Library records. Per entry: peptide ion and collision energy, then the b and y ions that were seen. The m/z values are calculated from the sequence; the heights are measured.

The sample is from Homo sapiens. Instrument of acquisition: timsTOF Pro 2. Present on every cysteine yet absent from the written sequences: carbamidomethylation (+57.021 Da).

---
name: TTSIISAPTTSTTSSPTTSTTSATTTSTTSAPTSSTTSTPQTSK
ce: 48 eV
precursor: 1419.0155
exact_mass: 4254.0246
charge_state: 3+
data:
- mz: 516.30
  intensity: 81
  ann: "b(5)"
- mz: 560.30
  intensity: 71
  ann: "y(5)"
- mz: 661.35
  intensity: 67
  ann: "y(6)"
- mz: 661.83
  intensity: 94
  ann: "y(13)(2+)"
- mz: 674.37
  intensity: 74
  ann: "b(7)"
- mz: 748.38
  intensity: 31
  ann: "y(7)"
- mz: 849.43
  intensity: 53
  ann: "y(8)"
- mz: 872.47
  intensity: 51
  ann: "b(9)"
- mz: 885.42
  intensity: 81
  ann: "y(18)(2+)"
- mz: 950.48
  intensity: 56
  ann: "y(9)"
- mz: 973.52
  intensity: 63
  ann: "b(10)"
- mz: 1037.00
  intensity: 67
  ann: "y(21)(2+)"
- mz: 1072.51
  intensity: 100
  ann: "y(22)(2+)"
- mz: 1116.03
  intensity: 49
  ann: "y(23)(2+)"
- mz: 1311.12
  intensity: 60
  ann: "y(27)(2+)"
- mz: 1322.64
  intensity: 8
  ann: "y(13)"
- mz: 1349.68
  intensity: 50
  ann: "b(14)"
- mz: 1393.68
  intensity: 63
  ann: "y(14)"
- mz: 1497.20
  intensity: 8
  ann: "y(31)(2+)"
- mz: 1547.72
  intensity: 40
  ann: "y(32)(2+)"

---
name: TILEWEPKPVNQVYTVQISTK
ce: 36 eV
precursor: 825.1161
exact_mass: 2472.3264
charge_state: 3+
data:
- mz: 215.14
  intensity: 20
  ann: "b(2)"
- mz: 248.16
  intensity: 24
  ann: "y(2)"
- mz: 328.22
  intensity: 26
  ann: "b(3)"
- mz: 335.19
  intensity: 19
  ann: "y(3)"
- mz: 448.28
  intensity: 17
  ann: "y(4)"
- mz: 457.27
  intensity: 41
  ann: "b(4)"
- mz: 470.26
  intensity: 13
  ann: "y(8)(2+)"
- mz: 519.80
  intensity: 21
  ann: "y(9)(2+)"
- mz: 547.80
  intensity: 23
  ann: "b(9)(2+)"
- mz: 576.34
  intensity: 32
  ann: "y(5)"
- mz: 583.82
  intensity: 28
  ann: "y(10)(2+)"
- mz: 597.33
  intensity: 27
  ann: "b(10)(2+)"
- mz: 640.85
  intensity: 17
  ann: "y(11)(2+)"
- mz: 643.34
  intensity: 17
  ann: "b(5)"
- mz: 654.35
  intensity: 29
  ann: "b(11)(2+)"
- mz: 675.40
  intensity: 25
  ann: "y(6)"
- mz: 718.38
  intensity: 29
  ann: "b(12)(2+)"
- mz: 738.91
  intensity: 25
  ann: "y(13)(2+)"
- mz: 767.92
  intensity: 43
  ann: "b(13)(2+)"
- mz: 772.39
  intensity: 23
  ann: "b(6)"
- mz: 776.45
  intensity: 49
  ann: "y(7)"
- mz: 802.95
  intensity: 30
  ann: "y(14)(2+)"
- mz: 849.45
  intensity: 49
  ann: "b(14)(2+)"
- mz: 851.48
  intensity: 100
  ann: "y(15)(2+)"
- mz: 899.97
  intensity: 17
  ann: "b(15)(2+)"
- mz: 916.00
  intensity: 26
  ann: "y(16)(2+)"
- mz: 939.51
  intensity: 64
  ann: "y(8)"
- mz: 949.51
  intensity: 19
  ann: "b(16)(2+)"
- mz: 997.54
  intensity: 22
  ann: "b(8)"
- mz: 1009.04
  intensity: 36
  ann: "y(17)(2+)"
- mz: 1038.58
  intensity: 17
  ann: "y(9)"
- mz: 1070.08
  intensity: 14
  ann: "b(18)(2+)"
- mz: 1073.56
  intensity: 32
  ann: "y(18)(2+)"
- mz: 1094.59
  intensity: 11
  ann: "b(9)"
- mz: 1130.10
  intensity: 74
  ann: "y(19)(2+)"
- mz: 1166.64
  intensity: 7
  ann: "y(10)"
- mz: 1193.66
  intensity: 18
  ann: "b(10)"
- mz: 1307.70
  intensity: 2
  ann: "b(11)"
- mz: 1435.76
  intensity: 12
  ann: "b(12)"
- mz: 1476.81
  intensity: 13
  ann: "y(13)"
- mz: 1534.83
  intensity: 5
  ann: "b(13)"

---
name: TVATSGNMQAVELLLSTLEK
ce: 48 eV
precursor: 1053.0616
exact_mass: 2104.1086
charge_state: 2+
data:
- mz: 373.21
  intensity: 31
  ann: "b(4)"
- mz: 389.24
  intensity: 58
  ann: "y(3)"
- mz: 460.24
  intensity: 31
  ann: "b(5)"
- mz: 517.26
  intensity: 49
  ann: "b(6)"
- mz: 577.32
  intensity: 100
  ann: "y(5)"
- mz: 631.30
  intensity: 46
  ann: "b(7)"
- mz: 690.40
  intensity: 57
  ann: "y(6)"
- mz: 762.35
  intensity: 35
  ann: "b(8)"
- mz: 803.49
  intensity: 34
  ann: "y(7)"
- mz: 890.40
  intensity: 36
  ann: "b(9)"
- mz: 916.57
  intensity: 35
  ann: "y(8)"
- mz: 961.44
  intensity: 20
  ann: "b(10)"
- mz: 1045.61
  intensity: 41
  ann: "y(9)"
- mz: 1060.51
  intensity: 22
  ann: "b(11)"
- mz: 1144.68
  intensity: 39
  ann: "y(10)"
- mz: 1189.55
  intensity: 34
  ann: "b(12)"
- mz: 1215.72
  intensity: 22
  ann: "y(11)"
- mz: 1343.78
  intensity: 36
  ann: "y(12)"

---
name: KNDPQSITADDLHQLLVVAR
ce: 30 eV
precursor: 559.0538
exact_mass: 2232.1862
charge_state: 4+
data:
- mz: 246.16
  intensity: 79
  ann: "y(2)"
- mz: 345.22
  intensity: 69
  ann: "y(3)"
- mz: 455.22
  intensity: 47
  ann: "b(4)"
- mz: 468.29
  intensity: 71
  ann: "y(8)(2+)"
- mz: 524.83
  intensity: 51
  ann: "y(9)(2+)"
- mz: 582.35
  intensity: 70
  ann: "y(10)(2+)"
- mz: 583.28
  intensity: 44
  ann: "b(5)"
- mz: 639.86
  intensity: 100
  ann: "y(11)(2+)"
- mz: 670.32
  intensity: 71
  ann: "b(6)"
- mz: 670.46
  intensity: 75
  ann: "y(6)"
- mz: 675.38
  intensity: 86
  ann: "y(12)(2+)"
- mz: 725.90
  intensity: 78
  ann: "y(13)(2+)"
- mz: 783.40
  intensity: 33
  ann: "b(7)"
- mz: 798.52
  intensity: 93
  ann: "y(7)"
- mz: 825.96
  intensity: 80
  ann: "y(15)(2+)"
- mz: 884.45
  intensity: 64
  ann: "b(8)"
- mz: 935.58
  intensity: 50
  ann: "y(8)"
- mz: 1048.66
  intensity: 26
  ann: "y(9)"

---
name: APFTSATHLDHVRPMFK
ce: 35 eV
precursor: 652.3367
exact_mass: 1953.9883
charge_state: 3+
data:
- mz: 294.18
  intensity: 30
  ann: "y(2)"
- mz: 316.17
  intensity: 13
  ann: "b(3)"
- mz: 417.21
  intensity: 19
  ann: "b(4)"
- mz: 425.22
  intensity: 12
  ann: "y(3)"
- mz: 504.25
  intensity: 9
  ann: "b(5)"
- mz: 521.25
  intensity: 36
  ann: "b(10)(2+)"
- mz: 522.27
  intensity: 22
  ann: "y(4)"
- mz: 571.81
  intensity: 24
  ann: "y(9)(2+)"
- mz: 639.32
  intensity: 2
  ann: "b(12)(2+)"
- mz: 640.34
  intensity: 26
  ann: "y(10)(2+)"
- mz: 676.33
  intensity: 23
  ann: "b(7)"
- mz: 678.38
  intensity: 17
  ann: "y(5)"
- mz: 690.86
  intensity: 28
  ann: "y(11)(2+)"
- mz: 717.37
  intensity: 24
  ann: "b(13)(2+)"
- mz: 726.38
  intensity: 15
  ann: "y(12)(2+)"
- mz: 769.90
  intensity: 38
  ann: "y(13)(2+)"
- mz: 777.44
  intensity: 18
  ann: "y(6)"
- mz: 820.42
  intensity: 92
  ann: "y(14)(2+)"
- mz: 893.96
  intensity: 100
  ann: "y(15)(2+)"
- mz: 904.95
  intensity: 20
  ann: "b(16)(2+)"
- mz: 914.50
  intensity: 21
  ann: "y(7)"
- mz: 942.48
  intensity: 33
  ann: "y(16)(2+)"
- mz: 1029.53
  intensity: 18
  ann: "y(8)"
- mz: 1142.61
  intensity: 11
  ann: "y(9)"
- mz: 1279.67
  intensity: 21
  ann: "y(10)"

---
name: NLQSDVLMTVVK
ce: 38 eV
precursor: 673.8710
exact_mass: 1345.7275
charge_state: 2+
data:
- mz: 246.18
  intensity: 23
  ann: "y(2)"
- mz: 345.25
  intensity: 63
  ann: "y(3)"
- mz: 356.19
  intensity: 35
  ann: "b(3)"
- mz: 446.30
  intensity: 36
  ann: "y(4)"
- mz: 577.34
  intensity: 100
  ann: "y(5)"
- mz: 657.32
  intensity: 37
  ann: "b(6)"
- mz: 690.42
  intensity: 59
  ann: "y(6)"
- mz: 770.40
  intensity: 69
  ann: "b(7)"
- mz: 789.49
  intensity: 59
  ann: "y(7)"
- mz: 901.44
  intensity: 28
  ann: "b(8)"
- mz: 904.52
  intensity: 36
  ann: "y(8)"
- mz: 991.55
  intensity: 61
  ann: "y(9)"
- mz: 1119.61
  intensity: 21
  ann: "y(10)"

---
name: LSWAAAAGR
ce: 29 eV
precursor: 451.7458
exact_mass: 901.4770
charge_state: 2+
data:
- mz: 303.18
  intensity: 38
  ann: "y(3)"
- mz: 374.21
  intensity: 29
  ann: "y(4)"
- mz: 445.25
  intensity: 47
  ann: "y(5)"
- mz: 516.29
  intensity: 100
  ann: "y(6)"
- mz: 702.37
  intensity: 36
  ann: "y(7)"
- mz: 789.40
  intensity: 52
  ann: "y(8)"

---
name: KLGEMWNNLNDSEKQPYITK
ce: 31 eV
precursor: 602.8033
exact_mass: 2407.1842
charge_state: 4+
data:
- mz: 311.18
  intensity: 70
  ann: "y(5)(2+)"
- mz: 361.24
  intensity: 56
  ann: "y(3)"
- mz: 373.19
  intensity: 93
  ann: "b(6)(2+)"
- mz: 428.25
  intensity: 67
  ann: "b(4)"
- mz: 524.31
  intensity: 100
  ann: "y(4)"
- mz: 547.30
  intensity: 75
  ann: "y(9)(2+)"
- mz: 559.29
  intensity: 73
  ann: "b(5)"
- mz: 604.81
  intensity: 73
  ann: "y(10)(2+)"
- mz: 621.36
  intensity: 71
  ann: "y(5)"
- mz: 661.83
  intensity: 80
  ann: "y(11)(2+)"
- mz: 718.38
  intensity: 75
  ann: "y(12)(2+)"
- mz: 745.37
  intensity: 50
  ann: "b(6)"
- mz: 749.42
  intensity: 42
  ann: "y(6)"
- mz: 775.40
  intensity: 84
  ann: "y(13)(2+)"
- mz: 832.42
  intensity: 39
  ann: "y(14)(2+)"
- mz: 859.41
  intensity: 54
  ann: "b(7)"
- mz: 877.51
  intensity: 44
  ann: "y(7)"
- mz: 973.46
  intensity: 65
  ann: "b(8)"
- mz: 990.98
  intensity: 78
  ann: "y(16)(2+)"
- mz: 1006.56
  intensity: 52
  ann: "y(8)"
- mz: 1024.48
  intensity: 50
  ann: "b(17)(2+)"
- mz: 1093.59
  intensity: 35
  ann: "y(9)"

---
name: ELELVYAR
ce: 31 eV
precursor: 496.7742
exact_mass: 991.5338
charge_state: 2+
data:
- mz: 243.13
  intensity: 29
  ann: "b(2)"
- mz: 246.16
  intensity: 23
  ann: "y(2)"
- mz: 372.18
  intensity: 40
  ann: "b(3)"
- mz: 409.22
  intensity: 100
  ann: "y(3)"
- mz: 485.26
  intensity: 2
  ann: "b(4)"
- mz: 508.29
  intensity: 51
  ann: "y(4)"
- mz: 621.37
  intensity: 14
  ann: "y(5)"
- mz: 747.39
  intensity: 16
  ann: "b(6)"
- mz: 750.41
  intensity: 24
  ann: "y(6)"
- mz: 863.50
  intensity: 28
  ann: "y(7)"